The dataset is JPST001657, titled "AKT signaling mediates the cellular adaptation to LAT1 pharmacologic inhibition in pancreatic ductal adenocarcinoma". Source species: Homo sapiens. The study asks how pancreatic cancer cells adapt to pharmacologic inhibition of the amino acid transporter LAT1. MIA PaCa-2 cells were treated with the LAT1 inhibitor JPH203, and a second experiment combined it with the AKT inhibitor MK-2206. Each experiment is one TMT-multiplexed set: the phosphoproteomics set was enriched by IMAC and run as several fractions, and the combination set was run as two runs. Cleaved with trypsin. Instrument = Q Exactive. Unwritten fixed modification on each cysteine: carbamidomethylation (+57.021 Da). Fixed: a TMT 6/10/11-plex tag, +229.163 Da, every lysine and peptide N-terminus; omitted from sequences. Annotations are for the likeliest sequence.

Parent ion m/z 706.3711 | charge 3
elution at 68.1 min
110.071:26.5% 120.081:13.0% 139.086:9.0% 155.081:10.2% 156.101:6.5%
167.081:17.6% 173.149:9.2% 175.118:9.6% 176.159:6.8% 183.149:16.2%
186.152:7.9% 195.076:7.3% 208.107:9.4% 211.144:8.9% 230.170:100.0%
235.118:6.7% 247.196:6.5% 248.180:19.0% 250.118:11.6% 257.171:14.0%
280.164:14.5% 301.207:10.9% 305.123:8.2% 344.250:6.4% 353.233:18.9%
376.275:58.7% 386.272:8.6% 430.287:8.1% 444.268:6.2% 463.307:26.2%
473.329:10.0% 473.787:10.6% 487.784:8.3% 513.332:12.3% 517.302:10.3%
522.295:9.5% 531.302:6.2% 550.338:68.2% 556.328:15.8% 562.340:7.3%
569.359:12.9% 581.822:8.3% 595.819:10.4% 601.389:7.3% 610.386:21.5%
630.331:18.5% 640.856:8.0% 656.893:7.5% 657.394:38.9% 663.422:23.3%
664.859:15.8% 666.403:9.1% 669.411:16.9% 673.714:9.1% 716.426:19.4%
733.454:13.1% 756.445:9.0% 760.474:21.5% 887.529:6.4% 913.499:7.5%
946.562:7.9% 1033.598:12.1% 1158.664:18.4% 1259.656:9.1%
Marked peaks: 376.275 is y(1)+ +K | 463.307 is y(2)+ +S | 550.338 is y(3)+ +S | 663.422 is y(4)+ +L | 760.474 is y(5)+ +P | 386.272 is b(1)+ +R | 733.454 is b(4)+ +ISF | 887.529 is b(6)+ +PG | 444.268 is b(6)++ | 487.784 is b(7)++ +S | 531.302 is b(8)++ +S | 595.819 is b(9)++ +E | 569.359 is b(3)-NH3+ | 716.426 is b(4)-NH3+ | 522.295 is b(8)-H2O++ | 1259.656 is b(10)-H3PO4+ | 630.331 is b(10)-H3PO4++ | 673.714 is precursor-H3PO4+++ | 120.081 is immonium F | 230.170 is tag ion
Proposed sequence: RISFPGSSES(ph)PLSSK, probability 95%
PTMs: phosphorylation on S10 | Elemental formula: C84[13C]8H152N21[15N]2O31P | Explained intensity: 46% | Cleavages seen: 11 of 14 | Taxon: Homo sapiens | Neutral mass: 2116.091 Da